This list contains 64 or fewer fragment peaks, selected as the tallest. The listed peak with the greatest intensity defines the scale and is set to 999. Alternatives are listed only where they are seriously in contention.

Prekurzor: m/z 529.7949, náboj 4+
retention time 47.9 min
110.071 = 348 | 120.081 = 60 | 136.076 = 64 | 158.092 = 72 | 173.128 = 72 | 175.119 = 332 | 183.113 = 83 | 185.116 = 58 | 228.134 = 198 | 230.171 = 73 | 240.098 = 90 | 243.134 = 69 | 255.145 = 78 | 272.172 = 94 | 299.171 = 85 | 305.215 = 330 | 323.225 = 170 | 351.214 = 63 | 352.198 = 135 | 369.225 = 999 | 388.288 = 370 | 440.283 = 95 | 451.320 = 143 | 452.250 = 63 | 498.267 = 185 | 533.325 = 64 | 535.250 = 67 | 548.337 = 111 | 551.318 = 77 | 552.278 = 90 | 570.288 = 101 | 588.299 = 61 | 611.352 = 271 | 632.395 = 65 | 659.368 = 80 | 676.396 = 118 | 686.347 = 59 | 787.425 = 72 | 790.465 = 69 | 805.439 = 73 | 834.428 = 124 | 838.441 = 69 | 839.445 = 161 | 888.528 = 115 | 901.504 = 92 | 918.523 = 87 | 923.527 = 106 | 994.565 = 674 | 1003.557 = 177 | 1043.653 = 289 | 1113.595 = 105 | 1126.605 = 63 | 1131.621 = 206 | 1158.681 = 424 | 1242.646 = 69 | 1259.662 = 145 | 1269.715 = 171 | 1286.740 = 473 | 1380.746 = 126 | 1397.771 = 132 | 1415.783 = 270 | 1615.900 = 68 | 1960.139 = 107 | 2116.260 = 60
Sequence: LNATTSLEQDK[TMTpro]IEPPR - firm
Elemental formula: C85[13C]7H155N23[15N]2O31
Calculated mass: 2115.1496 Da
Mass error: +0.4 ppm
Share of listed intensity explained: 53%
Cleavages seen: 13 of 15
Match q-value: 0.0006
Precursor neutral mass: 2115.150 Da
Marked peaks:
369.225 → y3
1286.740 → y8
1158.681 → y7
175.119 → y1
305.215 → cleaved tag
1043.653 → y6
611.352 → y5
1415.783 → y9
228.134 → b2
498.267 → y4
1269.715 → y8-NH3
352.198 → y3-NH3
1397.771 → y9-H2O
676.396 → int. QDK[TMTpro]
548.337 → int. DK[TMTpro]
570.288 → b6-H2O
272.172 → y2
299.171 → b3
255.145 → y2-NH3
805.439 → int. EQDK[TMTpro]
158.092 → y1-NH3
790.465 → int. DK[TMTpro]IE
243.134 → int. LE
1615.900 → y11
351.214 → y3-H2O
588.299 → b6
185.116 → y3++

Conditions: The sample comes from Rattus norvegicus. Sample conditions: material: hippocampus; time: young adult (8 weeks old at start); tmt mix: ethanol gavage and water gavage rats; fraction: 13. The proteins had been digested by trypsin. Source instrument: Q Exactive HF.